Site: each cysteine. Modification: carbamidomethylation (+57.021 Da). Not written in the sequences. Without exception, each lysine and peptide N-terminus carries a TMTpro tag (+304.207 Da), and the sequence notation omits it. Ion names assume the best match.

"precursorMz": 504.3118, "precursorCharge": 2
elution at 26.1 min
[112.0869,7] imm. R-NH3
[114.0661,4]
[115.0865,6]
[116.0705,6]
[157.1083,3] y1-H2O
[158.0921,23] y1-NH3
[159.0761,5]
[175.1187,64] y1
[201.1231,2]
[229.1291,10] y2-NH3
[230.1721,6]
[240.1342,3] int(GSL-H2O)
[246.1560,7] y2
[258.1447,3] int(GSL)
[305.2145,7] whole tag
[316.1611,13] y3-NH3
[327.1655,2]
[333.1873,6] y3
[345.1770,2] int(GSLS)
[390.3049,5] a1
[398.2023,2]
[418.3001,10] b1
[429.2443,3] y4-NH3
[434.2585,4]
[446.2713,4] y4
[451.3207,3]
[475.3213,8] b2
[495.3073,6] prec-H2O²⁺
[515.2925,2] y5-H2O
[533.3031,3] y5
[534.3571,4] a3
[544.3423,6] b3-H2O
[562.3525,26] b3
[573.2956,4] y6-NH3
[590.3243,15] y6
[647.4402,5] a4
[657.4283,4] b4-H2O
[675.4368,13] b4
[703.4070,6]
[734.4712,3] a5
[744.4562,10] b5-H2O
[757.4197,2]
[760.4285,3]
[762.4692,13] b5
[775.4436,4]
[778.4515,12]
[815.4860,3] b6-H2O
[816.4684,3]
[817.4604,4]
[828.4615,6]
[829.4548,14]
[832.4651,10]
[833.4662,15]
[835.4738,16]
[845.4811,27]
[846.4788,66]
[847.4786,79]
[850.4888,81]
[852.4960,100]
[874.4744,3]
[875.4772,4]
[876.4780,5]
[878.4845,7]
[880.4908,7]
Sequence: LGSLSAR (99%)
PTMs: only the fixed ones | Molecular formula: C37[13C]7H79N11[15N]2O13 | Precursor error: -0.5 ppm | Cleavages seen: 6 of 6 | Neutral mass: 1006.609 Da | Order taken from the database: none

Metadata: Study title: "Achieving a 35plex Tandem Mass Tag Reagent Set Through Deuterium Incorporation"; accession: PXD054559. Sampled organism(s): Homo sapiens. The proteins had been digested by trypsin. These are HCD spectra.